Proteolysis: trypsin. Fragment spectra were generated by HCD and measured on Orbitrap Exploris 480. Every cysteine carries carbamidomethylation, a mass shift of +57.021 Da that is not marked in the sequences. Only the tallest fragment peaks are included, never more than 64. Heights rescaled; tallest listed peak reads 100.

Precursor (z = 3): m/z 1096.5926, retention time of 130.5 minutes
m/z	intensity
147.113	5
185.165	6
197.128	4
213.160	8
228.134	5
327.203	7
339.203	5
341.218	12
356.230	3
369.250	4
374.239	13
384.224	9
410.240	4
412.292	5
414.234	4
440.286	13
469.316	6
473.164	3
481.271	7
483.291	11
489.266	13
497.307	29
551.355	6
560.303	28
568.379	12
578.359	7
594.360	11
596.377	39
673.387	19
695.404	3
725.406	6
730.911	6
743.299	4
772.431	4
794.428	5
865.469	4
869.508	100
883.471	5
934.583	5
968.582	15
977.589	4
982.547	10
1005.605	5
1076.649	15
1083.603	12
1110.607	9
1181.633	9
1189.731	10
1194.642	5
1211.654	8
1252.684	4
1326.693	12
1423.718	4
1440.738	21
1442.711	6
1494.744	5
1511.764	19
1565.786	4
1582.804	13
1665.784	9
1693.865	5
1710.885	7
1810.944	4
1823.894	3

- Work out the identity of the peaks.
  147.11: y1, 185.17: a2, 197.13: internal-VP, 213.16: b2, 228.13: internal-VQ, 327.20: internal-VAGV, 339.20: internal-PQL, 341.22: b4, 356.23: y4-H2O, 369.25: internal-LAAI, 374.24: y4, 384.22: internal-QLAA, 410.24: internal-PQLA, 412.29: a5, 440.29: b5, 469.32: a6, 473.16: internal-NDQD, 489.27: y5, 497.31: b6, 560.30: y6, 568.38: a7, 578.36: b7-H2O, 594.36: internal-PQLAAI, 596.38: b7, 673.39: y7, 869.51: y9, 968.58: y10, 1005.61: b11, 1076.65: b12, 1083.60: y11, 1189.73: b13, 1194.64: y12-NH3, 1211.65: y12, 1326.69: y13, 1423.72: y14-NH3, 1440.74: y14, 1494.74: y15-NH3, 1511.76: y15, 1565.79: y16-NH3, 1582.80: y16

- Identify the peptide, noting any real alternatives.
  IVAGVGVPQLAAIMSAVQAANDQDVPVIADGGIK 99%

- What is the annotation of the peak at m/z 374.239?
  You are looking at y4 at m/z 374.239, which corresponds to the last 4 residues (GGIK), charge 1+.